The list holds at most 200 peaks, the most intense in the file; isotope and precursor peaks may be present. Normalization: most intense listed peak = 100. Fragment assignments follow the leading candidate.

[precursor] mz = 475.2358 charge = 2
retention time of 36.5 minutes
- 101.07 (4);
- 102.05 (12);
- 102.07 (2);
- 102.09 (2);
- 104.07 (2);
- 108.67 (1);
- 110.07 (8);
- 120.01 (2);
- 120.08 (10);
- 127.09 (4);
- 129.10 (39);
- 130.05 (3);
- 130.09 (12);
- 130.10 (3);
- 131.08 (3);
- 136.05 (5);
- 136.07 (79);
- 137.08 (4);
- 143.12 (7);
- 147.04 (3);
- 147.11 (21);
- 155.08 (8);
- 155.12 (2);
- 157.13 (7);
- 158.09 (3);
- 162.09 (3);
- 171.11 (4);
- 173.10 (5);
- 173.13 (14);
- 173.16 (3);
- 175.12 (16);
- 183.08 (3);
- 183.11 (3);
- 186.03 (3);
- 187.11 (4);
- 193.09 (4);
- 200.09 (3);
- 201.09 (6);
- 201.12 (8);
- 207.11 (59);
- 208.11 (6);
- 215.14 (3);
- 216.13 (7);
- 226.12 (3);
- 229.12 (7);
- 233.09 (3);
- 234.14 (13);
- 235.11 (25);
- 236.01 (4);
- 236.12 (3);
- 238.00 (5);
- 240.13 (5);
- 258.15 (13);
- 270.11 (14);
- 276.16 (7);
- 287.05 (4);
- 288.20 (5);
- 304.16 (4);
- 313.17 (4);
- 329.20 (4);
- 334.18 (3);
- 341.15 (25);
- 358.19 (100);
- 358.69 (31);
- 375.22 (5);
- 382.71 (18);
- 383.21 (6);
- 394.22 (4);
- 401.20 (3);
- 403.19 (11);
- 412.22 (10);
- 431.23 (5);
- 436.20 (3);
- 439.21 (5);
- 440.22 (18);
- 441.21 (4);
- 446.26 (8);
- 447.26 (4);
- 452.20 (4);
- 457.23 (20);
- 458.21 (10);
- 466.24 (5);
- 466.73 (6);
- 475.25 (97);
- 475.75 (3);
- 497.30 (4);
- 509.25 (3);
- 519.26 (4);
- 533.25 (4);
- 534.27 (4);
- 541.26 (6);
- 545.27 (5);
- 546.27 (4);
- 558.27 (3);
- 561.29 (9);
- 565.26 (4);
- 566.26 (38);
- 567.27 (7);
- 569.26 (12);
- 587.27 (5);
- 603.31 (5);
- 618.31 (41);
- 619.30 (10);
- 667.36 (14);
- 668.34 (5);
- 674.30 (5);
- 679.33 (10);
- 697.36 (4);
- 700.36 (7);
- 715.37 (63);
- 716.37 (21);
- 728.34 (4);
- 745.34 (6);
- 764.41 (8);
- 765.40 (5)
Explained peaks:
mz,ion
147.11,y1
276.16,y2
375.22,y3
446.26,y4
561.29,y5
618.31,y6
715.37,y7
358.19,y7++
235.11,b2
674.30,b7
129.10,y1-H2O
130.09,y1-NH3
258.15,y2-H2O
697.36,y7-H2O
207.11,a2
304.16,a3
466.73,precursor-NH3++
127.09,internal PG-CO
143.12,internal AV-CO
155.08,internal PG
171.11,internal AV
201.12,internal VE-CO
226.12,internal APG
229.12,internal VE
270.11,internal PGD
341.15,internal APGD
440.22,internal PGDAV
102.05,imm(E)
136.07,imm(Y)
130.10,y1-H2O isotope
137.08,imm(Y) isotope
208.11,a2 isotope
358.69,y7++ isotope
447.26,y4 isotope
716.37,y7 isotope
Interpretation: YAPGDAVEK
Assignment confidence: very strong
Other candidates: none
Theoretical neutral mass: 948.4553 Da
Share of listed intensity explained: 54%
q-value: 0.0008
Taxon: Homo sapiens
Stretches of unproven order: Y1-A2

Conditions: Derived from Homo sapiens. Recorded for this sample: strain: Caco2; material: cell lysate immunoprecipitate. The enzyme used for digestion was trypsin. These are HCD spectra acquired on Q Exactive HF.